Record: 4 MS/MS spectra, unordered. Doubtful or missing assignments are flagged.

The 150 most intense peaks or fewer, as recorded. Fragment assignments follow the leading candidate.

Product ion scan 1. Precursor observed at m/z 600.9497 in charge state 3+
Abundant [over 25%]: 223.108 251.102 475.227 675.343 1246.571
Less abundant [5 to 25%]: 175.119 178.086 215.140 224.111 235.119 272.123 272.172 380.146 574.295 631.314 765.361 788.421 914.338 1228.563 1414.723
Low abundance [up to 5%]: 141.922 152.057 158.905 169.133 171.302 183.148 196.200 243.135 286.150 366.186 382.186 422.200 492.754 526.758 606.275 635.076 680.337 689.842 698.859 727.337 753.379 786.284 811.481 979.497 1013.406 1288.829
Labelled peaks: 175.119 is y1+ +R; 475.227 is y4+ +GNE; 574.295 is y5+ +V; 675.343 is y6+ +T; 788.421 is y7+ +I; 606.275 is y11++; 251.102 is b2+ +SY; 380.146 is b3+ +E; 786.284 is b7+; 914.338 is b8+ +Q; 1013.406 is b9+ +V; 286.150 is y2-H2O+; 223.108 is a2+; 215.140 is internal IT; 243.135 is internal EL; 224.111 is a2+ 13C
Proposed peptides:
1) SYELPDGQVITVGNER with an aluminium ion in place of three protons (+23.958 Da); the site is not settled [very likely, 90%]

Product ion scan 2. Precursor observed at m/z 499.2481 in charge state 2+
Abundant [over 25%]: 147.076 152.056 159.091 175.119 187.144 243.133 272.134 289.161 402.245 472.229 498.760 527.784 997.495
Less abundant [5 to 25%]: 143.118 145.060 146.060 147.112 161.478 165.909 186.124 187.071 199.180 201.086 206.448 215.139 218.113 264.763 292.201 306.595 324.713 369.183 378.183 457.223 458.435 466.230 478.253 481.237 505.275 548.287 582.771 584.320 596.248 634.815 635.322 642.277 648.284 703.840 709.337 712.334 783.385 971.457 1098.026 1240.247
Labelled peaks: 175.119 is y1+ +R; 289.161 is y2+ +N; 402.245 is y3+ +L; 642.277 is y5+ +SE[Cation:Al]; 378.183 is y6++ +I; 243.133 is b2+ +IE; 596.248 is b5+ +ISE[Cation:Al]; 709.337 is b6+ +L; 272.134 is y2-NH3+; 369.183 is y6-H2O++; 215.139 is a2+
Proposed peptides:
1) IEISELNR, carrying an aluminium ion in place of three protons (+23.958 Da) at an undetermined site [very likely, 90%]

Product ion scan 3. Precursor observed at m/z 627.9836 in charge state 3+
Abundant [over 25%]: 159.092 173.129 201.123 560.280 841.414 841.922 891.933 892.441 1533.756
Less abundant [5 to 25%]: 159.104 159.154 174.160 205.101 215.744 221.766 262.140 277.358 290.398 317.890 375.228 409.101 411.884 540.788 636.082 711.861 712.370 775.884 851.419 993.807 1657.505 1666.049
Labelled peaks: 262.140 is y2+ +DK; 375.228 is y3+ +L; 540.788 is y9++; 711.861 is y12++ +NLN[Deamidated]; 775.884 is y13++ +Q; 841.414 is y14++ +M; 891.933 is y15++ +T; 201.123 is b2+ +VT; 1533.756 is y13-NH3+; 173.129 is a2+; 841.922 is y14++ 13C; 892.441 is y15++ 13C
Proposed peptides:
1) VTMQNLN[Deamidated]DRLASYLDK [toss-up, 60%]
2) VTMQN[Deamidated]LNDRLASYLDK [long shot, 30%]
These differ only in where the modification sits.

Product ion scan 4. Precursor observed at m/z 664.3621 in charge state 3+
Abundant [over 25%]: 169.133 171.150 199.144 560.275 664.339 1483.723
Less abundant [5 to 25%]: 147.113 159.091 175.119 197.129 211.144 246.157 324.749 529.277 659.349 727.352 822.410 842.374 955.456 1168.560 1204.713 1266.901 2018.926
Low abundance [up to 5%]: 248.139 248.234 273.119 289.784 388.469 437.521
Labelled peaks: 147.113 is y1+ +K; 727.352 is y8+; 842.374 is y9+ +N[Deamidated]; 955.456 is y10+ +I; 1168.560 is y12+ +NV; 1483.723 is y15+ +PAF; 199.144 is b2+ +VV; 171.150 is a2+; 169.133 is internal PV-CO; 197.129 is internal PV; 211.144 is internal LP; 529.277 is internal PAFNV
Proposed peptides:
1) VVLPVPAFNVIN[Deamidated]GGSHAGNK [very likely, 85%]
Mods: deamidation on N12 | Intensity explained: 53% | Species: Caenorhabditis elegans | Stretches of unproven order: L3-V5, P6-F8, N9-V10, G13-N19

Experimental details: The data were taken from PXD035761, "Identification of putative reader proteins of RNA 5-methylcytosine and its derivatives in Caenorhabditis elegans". The sample was sourced from Caenorhabditis elegans. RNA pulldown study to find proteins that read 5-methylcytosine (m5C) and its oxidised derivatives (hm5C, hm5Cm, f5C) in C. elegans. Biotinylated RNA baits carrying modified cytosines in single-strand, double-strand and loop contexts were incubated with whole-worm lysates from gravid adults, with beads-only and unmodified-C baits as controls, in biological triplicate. Proteolysis was carried out with trypsin. Analysis was carried out on Q Exactive. The software merged each recognised isotope cluster into one peak at charge 1.